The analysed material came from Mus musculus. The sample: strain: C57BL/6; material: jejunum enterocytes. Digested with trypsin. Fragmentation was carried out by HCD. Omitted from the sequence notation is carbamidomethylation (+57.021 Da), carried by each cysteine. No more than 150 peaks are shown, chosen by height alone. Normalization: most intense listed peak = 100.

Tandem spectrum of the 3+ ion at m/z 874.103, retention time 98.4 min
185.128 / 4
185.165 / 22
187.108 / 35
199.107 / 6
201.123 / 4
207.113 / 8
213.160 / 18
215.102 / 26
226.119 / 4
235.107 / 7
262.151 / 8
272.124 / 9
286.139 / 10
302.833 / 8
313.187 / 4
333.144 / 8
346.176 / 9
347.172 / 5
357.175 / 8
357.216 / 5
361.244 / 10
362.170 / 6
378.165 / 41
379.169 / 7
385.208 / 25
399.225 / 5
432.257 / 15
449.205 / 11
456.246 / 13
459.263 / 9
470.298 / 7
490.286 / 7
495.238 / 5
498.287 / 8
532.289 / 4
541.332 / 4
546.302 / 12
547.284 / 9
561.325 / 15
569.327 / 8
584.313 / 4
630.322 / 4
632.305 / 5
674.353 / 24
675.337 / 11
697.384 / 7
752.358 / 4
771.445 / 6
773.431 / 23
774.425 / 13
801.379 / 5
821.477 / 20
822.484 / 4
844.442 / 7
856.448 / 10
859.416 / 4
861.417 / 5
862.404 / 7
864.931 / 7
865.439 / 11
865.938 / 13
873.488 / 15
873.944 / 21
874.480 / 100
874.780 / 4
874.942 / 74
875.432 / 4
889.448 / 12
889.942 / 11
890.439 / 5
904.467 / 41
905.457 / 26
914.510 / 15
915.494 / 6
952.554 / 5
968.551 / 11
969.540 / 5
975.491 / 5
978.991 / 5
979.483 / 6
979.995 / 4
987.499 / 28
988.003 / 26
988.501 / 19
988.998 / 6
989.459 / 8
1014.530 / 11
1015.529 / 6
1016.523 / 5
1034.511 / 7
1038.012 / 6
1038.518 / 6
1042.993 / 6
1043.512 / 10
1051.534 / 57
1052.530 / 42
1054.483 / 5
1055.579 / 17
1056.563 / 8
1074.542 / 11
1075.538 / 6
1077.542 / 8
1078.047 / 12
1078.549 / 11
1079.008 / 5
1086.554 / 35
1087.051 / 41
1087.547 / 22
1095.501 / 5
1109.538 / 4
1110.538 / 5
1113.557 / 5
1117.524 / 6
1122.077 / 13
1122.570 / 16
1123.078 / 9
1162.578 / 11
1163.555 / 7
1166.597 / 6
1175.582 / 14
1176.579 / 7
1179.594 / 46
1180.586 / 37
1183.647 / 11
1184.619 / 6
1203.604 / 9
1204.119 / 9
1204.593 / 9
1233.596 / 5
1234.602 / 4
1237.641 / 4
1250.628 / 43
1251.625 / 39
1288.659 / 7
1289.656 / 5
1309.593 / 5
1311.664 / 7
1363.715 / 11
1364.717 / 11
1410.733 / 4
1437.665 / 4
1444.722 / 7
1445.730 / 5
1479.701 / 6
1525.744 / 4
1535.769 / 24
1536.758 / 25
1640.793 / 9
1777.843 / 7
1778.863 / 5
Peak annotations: b3 378.165; y19^2 13C 1087.051; a2 187.108; y19^2 1086.554; y17^2 987.499; y17^2 13C 988.003; b2 215.102; y19^2 13C2 1087.547; y7 821.477; y17^2 13C2 988.501; y9 1055.579; y20^2 13C 1122.570; y5 561.325; y20^2 1122.077; y15^2 889.448; y19-17^2 1078.047; y10 1183.647; y15^2 13C 889.942; b4 449.205; y8 968.551; y19-17^2 13C 1078.549; y3 361.244; y14 1640.793; y21^2 1203.604; y20^2 13C2 1123.078; y19-18^2 1077.542; b3 13C 379.169; y15 1777.843; y12-17^2 697.384; y4 490.286; y18^2 1038.012; y18^2 13C 1038.518; y10-17 1166.597; y17^2 13C3 988.998; y15^2 13C2 890.439; b12 1309.593; y17-17^2 978.991; y20-17^2 1113.557; b10 1095.501; internal PTPVH 532.289; b13 1437.665; y7 13C 822.484
Rank 1: DVYAPTPVHDDVQQSFFLAETLK (99%)
PTMs: none
Molecular formula: C120H178N28O38
Share of listed intensity explained: 30%
Bonds covered: 16 of 22
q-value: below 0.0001
Source protein: Mannosyl-oligosaccharide 1,2-alpha-mannosidase IB (Man1a2, P39098)
Position in protein: 576-598
Precursor neutral mass: 2619.287 Da
Residues whose order the peaks leave open: D1-V2, P7-V8, D11-V12, F17-L18, T21-K23